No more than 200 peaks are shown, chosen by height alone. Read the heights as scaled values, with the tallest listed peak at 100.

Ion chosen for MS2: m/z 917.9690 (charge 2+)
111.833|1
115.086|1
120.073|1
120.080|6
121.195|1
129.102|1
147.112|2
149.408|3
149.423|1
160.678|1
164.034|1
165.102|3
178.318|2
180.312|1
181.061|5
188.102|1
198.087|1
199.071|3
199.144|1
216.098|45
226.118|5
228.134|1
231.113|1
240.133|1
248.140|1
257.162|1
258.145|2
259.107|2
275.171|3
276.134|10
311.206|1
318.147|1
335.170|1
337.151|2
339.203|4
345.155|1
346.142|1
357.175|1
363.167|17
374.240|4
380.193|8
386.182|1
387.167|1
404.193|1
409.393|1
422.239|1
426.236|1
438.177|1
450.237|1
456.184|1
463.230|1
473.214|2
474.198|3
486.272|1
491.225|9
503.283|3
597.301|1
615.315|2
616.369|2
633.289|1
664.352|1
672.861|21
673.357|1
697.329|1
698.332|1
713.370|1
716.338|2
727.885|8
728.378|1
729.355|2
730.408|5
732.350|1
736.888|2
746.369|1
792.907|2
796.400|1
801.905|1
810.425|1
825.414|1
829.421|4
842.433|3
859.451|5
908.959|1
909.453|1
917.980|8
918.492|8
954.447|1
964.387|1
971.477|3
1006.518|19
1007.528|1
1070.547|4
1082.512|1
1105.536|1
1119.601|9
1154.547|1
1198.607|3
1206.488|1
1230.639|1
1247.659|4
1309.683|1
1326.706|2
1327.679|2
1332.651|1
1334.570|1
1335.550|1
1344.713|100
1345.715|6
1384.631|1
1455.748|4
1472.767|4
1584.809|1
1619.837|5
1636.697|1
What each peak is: 147.112 y1, 275.171 y2, 374.240 y3, 503.283 y4, 616.369 y5, 730.408 y6, 859.451 y7, 1006.518 y8, 1119.601 y9, 1247.659 y10, 1344.713 y11, 672.861 y11²⁺, 1472.767 y12, 736.888 y12²⁺, 1619.837 y13, 810.425 y13²⁺, 216.098 b2, 363.167 b3, 491.225 b4, 716.338 b6, 829.421 b7, 1105.536 b9, 1332.651 b11, 129.102 y1-H2O, 257.162 y2-H2O, 258.145 y2-NH3, 842.433 y7-NH3, 1230.639 y10-NH3, 1326.706 y11-H2O, 1327.679 y11-NH3, 664.352 y11-NH3²⁺, 1455.748 y12-NH3, 727.885 y12-H2O²⁺, 728.378 y12-NH3²⁺, 801.905 y13-NH3²⁺, 198.087 b2-H2O, 199.071 b2-NH3, 345.155 b3-H2O, 346.142 b3-NH3, 473.214 b4-H2O, 474.198 b4-NH3, 698.332 b6-H2O, 188.102 a2, 335.170 a3, 463.230 a4, 908.959 precursor-H2O²⁺, 226.118 int QP, 228.134 int NL, 248.140 int QF-CO, 276.134 int QF, 339.203 int PQI, 357.175 int ENL, 404.193 int QFQ, 486.272 int PQIF, 615.315 int PQIFE, 729.355 int PQIFEN, 120.080 immonium F, 673.357 y11²⁺ iso1, 909.453 precursor-H2O²⁺ iso1, 1007.528 y8 iso1, 1345.715 y11 iso1
Peptide candidates:
  SQFQPQIFENLEVQK (0.99)
Chemical formula: C83H127N21O26
Mass error: -1.5 ppm
Explained intensity: 80%
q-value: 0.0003
Order taken from the database: S1-Q2

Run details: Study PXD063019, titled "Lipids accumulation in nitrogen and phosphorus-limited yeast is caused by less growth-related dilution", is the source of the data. The study covers Yarrowia lipolytica and Rhodotorula toruloides. Sample details: strain: IFO0880; material: cells; method: label-free data-dependent acquisition, Orbitrap Fusion Lumos. Cleaved with trypsin. These are HCD spectra.